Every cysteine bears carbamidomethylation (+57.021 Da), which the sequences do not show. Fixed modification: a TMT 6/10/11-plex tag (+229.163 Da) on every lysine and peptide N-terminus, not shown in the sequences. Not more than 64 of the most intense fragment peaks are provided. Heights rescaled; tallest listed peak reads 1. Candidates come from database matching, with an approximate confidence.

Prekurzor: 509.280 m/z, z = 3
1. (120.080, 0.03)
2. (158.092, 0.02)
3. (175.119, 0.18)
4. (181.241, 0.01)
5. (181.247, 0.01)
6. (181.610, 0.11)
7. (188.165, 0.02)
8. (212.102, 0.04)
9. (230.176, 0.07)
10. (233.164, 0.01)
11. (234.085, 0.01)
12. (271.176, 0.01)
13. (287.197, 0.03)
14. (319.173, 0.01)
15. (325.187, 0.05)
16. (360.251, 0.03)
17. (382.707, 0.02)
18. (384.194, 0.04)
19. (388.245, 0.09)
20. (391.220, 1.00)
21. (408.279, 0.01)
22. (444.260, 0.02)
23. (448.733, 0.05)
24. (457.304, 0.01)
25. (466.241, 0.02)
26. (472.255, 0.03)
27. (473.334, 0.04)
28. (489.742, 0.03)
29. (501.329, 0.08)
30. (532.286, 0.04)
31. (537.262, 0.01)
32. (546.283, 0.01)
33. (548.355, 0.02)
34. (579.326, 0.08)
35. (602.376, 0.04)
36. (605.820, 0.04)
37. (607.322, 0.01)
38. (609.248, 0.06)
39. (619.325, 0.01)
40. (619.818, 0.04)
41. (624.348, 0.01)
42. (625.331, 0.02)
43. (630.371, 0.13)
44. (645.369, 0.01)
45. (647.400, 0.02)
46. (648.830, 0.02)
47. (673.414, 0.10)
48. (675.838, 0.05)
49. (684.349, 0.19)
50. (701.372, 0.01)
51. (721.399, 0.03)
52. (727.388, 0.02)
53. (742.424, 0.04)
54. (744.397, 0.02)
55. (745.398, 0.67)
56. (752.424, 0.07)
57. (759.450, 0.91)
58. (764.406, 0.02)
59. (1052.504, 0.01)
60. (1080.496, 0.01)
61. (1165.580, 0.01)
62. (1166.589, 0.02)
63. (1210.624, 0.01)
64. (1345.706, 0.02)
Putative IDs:
  GTLEDPNLFIR plus a sodium ion in place of a proton (+21.982 Da), site not determined - 90%
Species: Escherichia coli
Peak assignments: F immonium at 120.080, y1-NH3 at 158.092, y1 at 175.119, y2-NH3 at 271.176, int(PNL) at 325.187, y7++ at 448.733, int(PNLF) at 472.255, y4 at 548.355, b4 at 630.371, y5-NH3 at 645.369, y6-NH3 at 742.424, y6 at 759.450

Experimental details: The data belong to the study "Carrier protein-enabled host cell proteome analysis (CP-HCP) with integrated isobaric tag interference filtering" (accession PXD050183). The biological material was derived from Escherichia coli. Sample conditions: strain: DH5-alpha; material: cell lysate digest; medium: LB broth. Protease for the digest: trypsin. Acquired on Orbitrap Fusion with HCD.